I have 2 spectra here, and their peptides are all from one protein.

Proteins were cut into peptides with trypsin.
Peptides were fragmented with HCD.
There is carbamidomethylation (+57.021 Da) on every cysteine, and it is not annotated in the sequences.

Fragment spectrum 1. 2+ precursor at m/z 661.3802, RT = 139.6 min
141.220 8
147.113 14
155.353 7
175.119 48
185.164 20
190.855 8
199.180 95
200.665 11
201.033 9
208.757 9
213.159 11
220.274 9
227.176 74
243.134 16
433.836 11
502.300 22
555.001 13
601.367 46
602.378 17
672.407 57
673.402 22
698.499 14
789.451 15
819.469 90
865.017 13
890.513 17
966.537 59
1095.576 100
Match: LLEFFAVVLDR
Estimated confidence: 0.99
Runners-up: none in contention
Identified fragments: [(175.119, "y1"), (185.164, "int VL-CO"), (199.180, "a2"), (213.159, "int VL"), (227.176, "b2"), (243.134, "int LE"), (502.300, "y4"), (601.367, "y5"), (672.407, "y6"), (819.469, "y7"), (966.537, "y8"), (1095.576, "y9")]

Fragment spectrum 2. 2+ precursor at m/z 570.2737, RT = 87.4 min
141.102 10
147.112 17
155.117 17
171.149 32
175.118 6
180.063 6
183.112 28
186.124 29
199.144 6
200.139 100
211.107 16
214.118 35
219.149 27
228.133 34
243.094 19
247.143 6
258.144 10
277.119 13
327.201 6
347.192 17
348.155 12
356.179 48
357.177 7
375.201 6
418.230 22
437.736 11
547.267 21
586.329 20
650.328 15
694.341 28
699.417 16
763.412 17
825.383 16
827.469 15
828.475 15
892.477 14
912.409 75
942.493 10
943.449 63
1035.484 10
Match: NLSMFEAAEK
Estimated confidence: 0.99
Runners-up: none in contention
Identified fragments: [(147.112, "y1"), (200.139, "a2"), (211.107, "b2-NH3"), (228.133, "b2"), (258.144, "y2-H2O"), (277.119, "int FE"), (347.192, "y3"), (348.155, "int FEA"), (418.230, "y4"), (547.267, "y5"), (694.341, "y6"), (825.383, "y7"), (912.409, "y8")]

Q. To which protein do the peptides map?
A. DNA 3'-5' helicase (B9G79_02755, A0A1Z3N512, Bdellovibrio bacteriovorus).

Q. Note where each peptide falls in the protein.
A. NLSMFEAAEK (441-450), LLEFFAVVLDR (484-494).

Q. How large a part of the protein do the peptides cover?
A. 21 of its 762 residues (3%).